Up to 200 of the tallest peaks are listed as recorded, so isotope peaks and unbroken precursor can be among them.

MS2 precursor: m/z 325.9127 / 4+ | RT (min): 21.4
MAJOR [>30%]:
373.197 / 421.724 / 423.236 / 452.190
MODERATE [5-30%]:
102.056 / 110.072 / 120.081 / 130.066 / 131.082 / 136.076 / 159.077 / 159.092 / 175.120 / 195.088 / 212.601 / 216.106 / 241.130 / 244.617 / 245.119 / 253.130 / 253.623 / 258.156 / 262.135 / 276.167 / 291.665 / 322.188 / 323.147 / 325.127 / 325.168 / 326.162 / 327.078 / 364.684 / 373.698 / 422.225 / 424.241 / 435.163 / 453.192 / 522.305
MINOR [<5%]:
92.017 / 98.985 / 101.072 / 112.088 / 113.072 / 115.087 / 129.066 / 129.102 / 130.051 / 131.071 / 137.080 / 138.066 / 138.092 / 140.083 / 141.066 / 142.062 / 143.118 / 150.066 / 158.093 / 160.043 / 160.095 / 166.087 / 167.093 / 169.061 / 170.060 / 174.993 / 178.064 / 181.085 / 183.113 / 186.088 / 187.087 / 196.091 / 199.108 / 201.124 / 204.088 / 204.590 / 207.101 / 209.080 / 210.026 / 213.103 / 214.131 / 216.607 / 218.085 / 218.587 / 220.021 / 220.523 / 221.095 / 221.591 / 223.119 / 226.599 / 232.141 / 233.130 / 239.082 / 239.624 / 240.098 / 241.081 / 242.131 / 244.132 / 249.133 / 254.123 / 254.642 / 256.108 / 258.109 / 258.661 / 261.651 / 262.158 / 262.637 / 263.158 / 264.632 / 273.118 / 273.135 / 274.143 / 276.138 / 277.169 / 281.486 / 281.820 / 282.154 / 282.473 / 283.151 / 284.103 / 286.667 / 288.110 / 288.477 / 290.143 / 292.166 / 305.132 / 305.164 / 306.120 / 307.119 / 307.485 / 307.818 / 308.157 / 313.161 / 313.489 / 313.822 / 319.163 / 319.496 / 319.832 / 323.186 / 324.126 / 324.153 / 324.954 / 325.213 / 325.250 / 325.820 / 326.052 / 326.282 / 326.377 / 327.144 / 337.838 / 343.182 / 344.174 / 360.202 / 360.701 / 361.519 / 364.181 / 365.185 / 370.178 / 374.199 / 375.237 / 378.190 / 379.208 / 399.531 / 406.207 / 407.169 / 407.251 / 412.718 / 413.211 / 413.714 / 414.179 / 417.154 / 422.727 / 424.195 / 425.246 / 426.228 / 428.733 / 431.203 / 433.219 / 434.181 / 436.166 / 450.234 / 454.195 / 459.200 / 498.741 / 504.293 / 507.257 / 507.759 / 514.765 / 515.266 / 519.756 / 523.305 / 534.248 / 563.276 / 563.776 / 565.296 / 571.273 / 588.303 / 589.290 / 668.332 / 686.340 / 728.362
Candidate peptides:
* SANWPYGH(cam)RR: likely
Observed mass: 1299.622 Da
Assignments: 175.12 -> y1 | 263.16 -> y3²⁺ | 291.67 -> y4²⁺ | 373.20 -> y5²⁺ | 249.13 -> y5³⁺ | 421.72 -> y6²⁺ | 281.49 -> y6³⁺ | 514.77 -> y7²⁺ | 159.08 -> b2 | 273.12 -> b3 | 459.20 -> b4 | 158.09 -> y1-NH3 | 254.64 -> y3-NH3²⁺ | 565.30 -> y4-NH3 | 283.15 -> y4-NH3²⁺ | 728.36 -> y5-NH3 | 364.68 -> y5-NH3²⁺ | 413.21 -> y6-NH3²⁺ | 563.28 -> y8-NH3²⁺ | 141.07 -> b2-H2O | 131.08 -> a2 | 431.20 -> a4 | 571.27 -> internal-YGH(cam)R | 668.33 -> internal-PYGH(cam)R | 110.07 -> immonium H | 112.09 -> immonium R-NH3 | 136.08 -> immonium Y | 159.09 -> immonium W | 137.08 -> immonium Y 13C | 160.10 -> immonium W 13C | 281.82 -> y6³⁺ 13C | 282.15 -> y6³⁺ 13C2 | 292.17 -> y4²⁺ 13C | 365.19 -> y5-NH3²⁺ 13C | 373.70 -> y5²⁺ 13C | 374.20 -> y5²⁺ 13C2 | 413.71 -> y6-NH3²⁺ 13C | 422.23 -> y6²⁺ 13C | 422.73 -> y6²⁺ 13C2 | 515.27 -> y7²⁺ 13C | 563.78 -> y8-NH3²⁺ 13C

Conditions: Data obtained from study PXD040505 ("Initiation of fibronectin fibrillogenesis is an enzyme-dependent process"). organism=Homo sapiens. Proteins were subjected to digestion with trypsin. The method of fragmentation was HCD.